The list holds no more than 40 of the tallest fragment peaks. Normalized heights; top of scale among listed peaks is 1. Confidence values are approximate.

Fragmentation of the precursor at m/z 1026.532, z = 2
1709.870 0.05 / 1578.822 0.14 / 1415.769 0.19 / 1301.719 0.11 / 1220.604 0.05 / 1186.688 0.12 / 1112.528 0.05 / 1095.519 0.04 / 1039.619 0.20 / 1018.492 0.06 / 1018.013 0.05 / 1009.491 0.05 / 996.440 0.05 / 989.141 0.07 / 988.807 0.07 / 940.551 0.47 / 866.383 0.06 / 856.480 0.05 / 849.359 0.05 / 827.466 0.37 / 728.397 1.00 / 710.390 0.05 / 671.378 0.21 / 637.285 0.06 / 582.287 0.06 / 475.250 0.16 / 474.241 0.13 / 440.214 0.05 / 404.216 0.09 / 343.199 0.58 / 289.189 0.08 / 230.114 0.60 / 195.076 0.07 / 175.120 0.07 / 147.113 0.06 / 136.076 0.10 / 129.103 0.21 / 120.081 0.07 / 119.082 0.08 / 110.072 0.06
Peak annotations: y8 728.397 | b2 230.114 | b3 343.199 | y10 940.551 | y9 827.466 | y1-H2O 129.103 | y7 671.378 | y11 1039.619 | y14 1415.769 | y5 475.250 | y15 1578.822 | b4 474.241 | y12 1186.688 | y13 1301.719 | imm(Y) 136.076 | y4 404.216 | y3 289.189 | imm(F) 120.081 | b7 866.383 | y1 147.113 | y8-H2O 710.390 | y16 1709.870 | prec-NH3++ 1018.013
Call: TQLMYNDFVLVGPVADAAK - 0.99
Modified residues: none
Chemical formula: C93H146N22O28S
Calculated monoisotopic mass: 2051.0398 Da
Explained intensity: 84%
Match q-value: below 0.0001
Protein match: ABC transporter, periplasmic substrate-binding protein (DVU_0745, Q72E34)
Position in protein: 98-116
Precursor neutral mass: 2051.049 Da
Order taken from the database: T1-Q2, P13-V14

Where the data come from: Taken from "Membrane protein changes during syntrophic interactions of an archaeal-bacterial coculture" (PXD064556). Species listed for the study: Nitratidesulfovibrio vulgaris str. Hildenborough and Methanococcus maripaludis S2. Sample details: material: whole cells; medium: CCMA medium, anaerobic, 37 °C; time: stationary phase. The sample was digested using trypsin. Instrument = Orbitrap Exploris 480; fragmentation = HCD.